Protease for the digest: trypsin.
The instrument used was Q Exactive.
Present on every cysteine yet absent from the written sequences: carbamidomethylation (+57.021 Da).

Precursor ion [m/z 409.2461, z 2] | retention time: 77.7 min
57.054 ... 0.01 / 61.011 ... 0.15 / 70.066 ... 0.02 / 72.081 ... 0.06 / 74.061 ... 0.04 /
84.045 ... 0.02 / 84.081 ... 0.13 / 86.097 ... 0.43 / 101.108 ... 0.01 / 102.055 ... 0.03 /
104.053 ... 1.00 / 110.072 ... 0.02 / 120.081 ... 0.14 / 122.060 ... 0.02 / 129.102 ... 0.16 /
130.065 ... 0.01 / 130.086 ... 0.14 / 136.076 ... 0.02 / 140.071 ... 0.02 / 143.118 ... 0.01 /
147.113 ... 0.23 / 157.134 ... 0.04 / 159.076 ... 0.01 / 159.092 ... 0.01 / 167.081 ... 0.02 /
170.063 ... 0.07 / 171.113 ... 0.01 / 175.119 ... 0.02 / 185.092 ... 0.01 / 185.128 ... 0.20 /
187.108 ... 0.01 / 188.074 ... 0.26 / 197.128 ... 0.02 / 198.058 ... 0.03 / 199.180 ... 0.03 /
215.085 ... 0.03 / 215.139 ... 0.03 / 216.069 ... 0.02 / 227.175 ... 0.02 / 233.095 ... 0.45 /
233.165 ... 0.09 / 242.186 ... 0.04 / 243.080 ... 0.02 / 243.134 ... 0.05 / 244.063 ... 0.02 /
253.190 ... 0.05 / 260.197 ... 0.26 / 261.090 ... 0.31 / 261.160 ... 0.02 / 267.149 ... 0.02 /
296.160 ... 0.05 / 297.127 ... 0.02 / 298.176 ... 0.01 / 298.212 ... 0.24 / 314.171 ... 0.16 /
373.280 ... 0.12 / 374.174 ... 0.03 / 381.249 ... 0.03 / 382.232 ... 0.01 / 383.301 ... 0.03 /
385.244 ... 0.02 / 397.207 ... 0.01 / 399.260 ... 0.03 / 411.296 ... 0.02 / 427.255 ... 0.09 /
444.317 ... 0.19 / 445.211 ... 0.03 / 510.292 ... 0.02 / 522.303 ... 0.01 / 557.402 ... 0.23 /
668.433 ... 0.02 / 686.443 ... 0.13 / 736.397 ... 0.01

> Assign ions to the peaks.
imm(M) = 104.053; a2 = 233.095; imm(L/I) = 86.097; b2 = 261.090; y2 = 260.197; internal IAI = 298.212; y5 = 557.402; y1 = 147.113; internal IA = 185.128; y4 = 444.317; y1-H2O = 129.102; internal EIA = 314.171; y1-NH3 = 130.086; y6 = 686.443; imm(K-NH3) = 84.081; y3 = 373.280; internal EIAI = 427.255; internal EI = 243.134; internal EIA-H2O = 296.160; internal IA-CO = 157.134; y2-H2O = 242.186; b4 = 445.211; imm(E) = 102.055; b3 = 374.174; internal IL-CO = 199.180; internal EI-CO = 215.139; internal IAIL = 411.296; imm(E-H2O) = 84.045; y6-H2O = 668.433; internal IL = 227.175; b2-H2O = 243.080; imm(K) = 101.108

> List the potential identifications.
MEIAILK
Confidence: 99%

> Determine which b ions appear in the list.
b2, b3 and b4.

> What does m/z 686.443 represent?
It is y6 at m/z 686.443: the last 6 residues (EIAILK), charge 1+.